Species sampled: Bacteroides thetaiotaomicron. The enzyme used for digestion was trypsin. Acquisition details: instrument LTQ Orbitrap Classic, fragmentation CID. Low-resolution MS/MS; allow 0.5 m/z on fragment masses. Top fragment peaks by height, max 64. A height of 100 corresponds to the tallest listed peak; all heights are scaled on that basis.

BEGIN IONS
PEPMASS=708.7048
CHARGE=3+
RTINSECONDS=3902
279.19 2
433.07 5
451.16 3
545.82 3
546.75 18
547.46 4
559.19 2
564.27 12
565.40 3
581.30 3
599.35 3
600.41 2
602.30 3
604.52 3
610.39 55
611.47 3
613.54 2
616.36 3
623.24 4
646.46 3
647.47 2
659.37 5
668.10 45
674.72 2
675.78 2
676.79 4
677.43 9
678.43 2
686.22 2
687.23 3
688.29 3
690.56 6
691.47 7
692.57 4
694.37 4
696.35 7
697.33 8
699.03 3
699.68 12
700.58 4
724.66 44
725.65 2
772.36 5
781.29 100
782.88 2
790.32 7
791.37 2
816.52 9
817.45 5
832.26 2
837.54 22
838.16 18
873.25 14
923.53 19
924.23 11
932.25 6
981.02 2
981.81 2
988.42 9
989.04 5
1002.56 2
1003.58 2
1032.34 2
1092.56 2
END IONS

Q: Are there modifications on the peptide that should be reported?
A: Modifications to report: none.

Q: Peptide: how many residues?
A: 18 residues.

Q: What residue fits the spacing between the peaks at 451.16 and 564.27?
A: The match is leucine or isoleucine (L/I): gap 113.11, residue mass 113.08.

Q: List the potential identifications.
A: YDTAIILNQPSLEKFESR
Match probability: 99%

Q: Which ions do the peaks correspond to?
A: 781.29 is y13++, 668.10 is y11++, 724.66 is y12++, 837.54 is y14++, 546.75 is y9++, 873.25 is y15++, 564.27 is b5, 677.43 is b6, 790.32 is b7, 451.16 is b4, 1092.56 is y9, 678.43 is b6 M+1, 981.02 is y17++, 279.19 is b2, 791.37 is b7 M+1

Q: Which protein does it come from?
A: 2-oxoacid:acceptor oxidoreductase family protein (GAO51_17985, A0A1H7TJK4), residues 67 to 84 (not unique: other genes encoding it, 1).

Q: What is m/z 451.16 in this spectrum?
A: m/z 451.16 is due to b4, that is, the first 4 residues (YDTA), charge 1+.

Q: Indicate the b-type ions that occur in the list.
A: b2, b4, b5, b6 and b7.